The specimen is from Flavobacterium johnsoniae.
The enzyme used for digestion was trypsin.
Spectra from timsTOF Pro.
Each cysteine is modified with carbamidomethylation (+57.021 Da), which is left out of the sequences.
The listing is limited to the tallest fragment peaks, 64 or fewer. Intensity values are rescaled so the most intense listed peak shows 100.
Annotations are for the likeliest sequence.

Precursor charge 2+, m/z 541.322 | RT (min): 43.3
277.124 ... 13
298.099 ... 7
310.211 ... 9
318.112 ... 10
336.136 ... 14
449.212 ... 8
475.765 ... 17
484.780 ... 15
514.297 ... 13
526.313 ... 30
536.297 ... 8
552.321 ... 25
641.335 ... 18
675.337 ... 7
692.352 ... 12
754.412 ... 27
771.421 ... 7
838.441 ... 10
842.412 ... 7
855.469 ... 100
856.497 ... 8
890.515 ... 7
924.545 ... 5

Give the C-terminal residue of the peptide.
Arginine, i.e. R.

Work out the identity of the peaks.
526.313	y4
641.335	y5 +D
754.412	y6 +L
855.469	y7 +T
484.780	y8++ +I
838.441	y7-NH3
310.211	b3-H2O

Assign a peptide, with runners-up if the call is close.
IITLDHITR
Conf.: firm

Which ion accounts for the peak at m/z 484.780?
Assignment for m/z 484.780: y8++, i.e. the last 8 residues (ITLDHITR), charge 2+.

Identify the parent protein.
Glucosamine-6-phosphate deaminase (nagB, A0A1M5IBR7), residues 210 to 218.

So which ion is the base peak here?
m/z 855.469 represents y7, namely the last 7 residues (TLDHITR), charge 1+.

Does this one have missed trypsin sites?
None were missed.